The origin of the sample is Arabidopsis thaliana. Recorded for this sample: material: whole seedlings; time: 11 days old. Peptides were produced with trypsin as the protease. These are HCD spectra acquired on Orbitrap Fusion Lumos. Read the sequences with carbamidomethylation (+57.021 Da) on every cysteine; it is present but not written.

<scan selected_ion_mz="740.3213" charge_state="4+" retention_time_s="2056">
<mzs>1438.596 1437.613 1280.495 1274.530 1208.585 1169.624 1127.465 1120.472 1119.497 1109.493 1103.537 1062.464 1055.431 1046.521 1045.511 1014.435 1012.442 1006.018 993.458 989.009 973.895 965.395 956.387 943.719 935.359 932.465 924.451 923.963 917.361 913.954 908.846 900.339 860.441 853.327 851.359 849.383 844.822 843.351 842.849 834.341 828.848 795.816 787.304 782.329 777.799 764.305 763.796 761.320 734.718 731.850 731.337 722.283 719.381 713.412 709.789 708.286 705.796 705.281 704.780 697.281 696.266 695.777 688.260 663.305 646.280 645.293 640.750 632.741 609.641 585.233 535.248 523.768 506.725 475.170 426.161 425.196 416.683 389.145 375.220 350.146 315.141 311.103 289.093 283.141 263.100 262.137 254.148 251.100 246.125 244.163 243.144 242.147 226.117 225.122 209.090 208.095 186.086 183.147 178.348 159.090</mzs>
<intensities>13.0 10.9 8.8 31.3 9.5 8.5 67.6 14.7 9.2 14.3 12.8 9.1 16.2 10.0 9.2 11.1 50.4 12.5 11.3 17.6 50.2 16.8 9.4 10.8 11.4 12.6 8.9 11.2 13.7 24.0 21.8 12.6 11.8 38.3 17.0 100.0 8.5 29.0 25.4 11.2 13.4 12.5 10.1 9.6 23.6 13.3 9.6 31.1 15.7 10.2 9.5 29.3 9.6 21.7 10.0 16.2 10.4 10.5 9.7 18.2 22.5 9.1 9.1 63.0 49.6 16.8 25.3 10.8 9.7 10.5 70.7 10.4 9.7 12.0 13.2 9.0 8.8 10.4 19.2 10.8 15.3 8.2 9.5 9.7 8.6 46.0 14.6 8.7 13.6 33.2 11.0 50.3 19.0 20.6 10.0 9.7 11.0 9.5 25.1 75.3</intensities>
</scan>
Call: IQGDDSGHKHCTGQYFDYWQCIDK
Certainty: 90%
Calculated mass: 2957.2497 Da
Intensity explained: 50%
Observed mass: 2957.256 Da
Peak annotations: 262.137: y2, 375.220: y3, 535.248: y4, 663.305: y5, 849.383: y6, 425.196: y6 2+, 1012.442: y7, 506.725: y7 2+, 1127.465: y8, 1274.530: y9, 1437.613: y10, 242.147: b2, 761.320: b14 2+, 842.849: b15 2+, 973.895: b17 2+, 1055.431: b18 2+, 645.293: y5-H2O, 646.280: y5-NH3, 416.683: y6-NH3 2+, 225.122: b2-NH3, 834.341: b15-NH3 2+, 186.086: QG internal, 263.100: FD internal, 289.093: QC internal, 315.141: WQ internal, 350.146: YW internal, 389.145: CID internal, 426.161: YFD internal, 475.170: WQC internal, 159.090: imm(W), 843.351: b15 2+ 13C